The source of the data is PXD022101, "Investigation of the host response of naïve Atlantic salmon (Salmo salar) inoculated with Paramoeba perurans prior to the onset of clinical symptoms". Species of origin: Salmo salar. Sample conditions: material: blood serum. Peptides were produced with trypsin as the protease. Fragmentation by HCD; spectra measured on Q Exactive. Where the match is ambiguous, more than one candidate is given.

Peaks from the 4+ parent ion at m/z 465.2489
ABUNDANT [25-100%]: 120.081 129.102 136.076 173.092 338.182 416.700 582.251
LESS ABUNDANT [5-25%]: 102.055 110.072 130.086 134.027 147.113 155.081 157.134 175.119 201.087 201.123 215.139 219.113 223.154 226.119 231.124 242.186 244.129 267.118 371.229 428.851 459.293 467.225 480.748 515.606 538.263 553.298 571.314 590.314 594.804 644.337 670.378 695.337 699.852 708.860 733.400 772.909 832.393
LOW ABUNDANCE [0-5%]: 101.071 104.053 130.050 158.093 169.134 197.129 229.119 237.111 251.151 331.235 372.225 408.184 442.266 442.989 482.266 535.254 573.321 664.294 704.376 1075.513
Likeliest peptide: AELKEVLDKHIDEYR
Match probability: 0.99
Formula: C82H132N22O27; Cleavages seen: 13 of 14; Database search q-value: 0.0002; Source protein: Apolipoprotein A-I (APOA1, B5XBH3); Organism: Salmo salar; Observed mass: 1856.966 Da
Labelled peaks:
mz,ion
102.055,immonium E
110.072,immonium H
136.076,immonium Y
158.093,y1-NH3
173.092,a2
175.119,y1
201.087,b2
201.123,EV-CO internal
223.154,HI-CO internal
229.119,EV internal
242.186,LK internal
244.129,DK internal
251.151,HI internal
338.182,y2
371.229,ELK internal
408.184,y6-NH3²⁺
416.700,y6²⁺
442.266,b4
467.225,y3
480.748,y7²⁺
515.606,y12³⁺
538.263,y8²⁺
553.298,y13³⁺
571.314,b5
573.321,b10-H2O²⁺
582.251,y4
594.804,y9²⁺
644.337,y10²⁺
670.378,b6
695.337,y5
699.852,y11-H2O²⁺
708.860,y11²⁺
772.909,y12²⁺
832.393,y6
1075.513,y8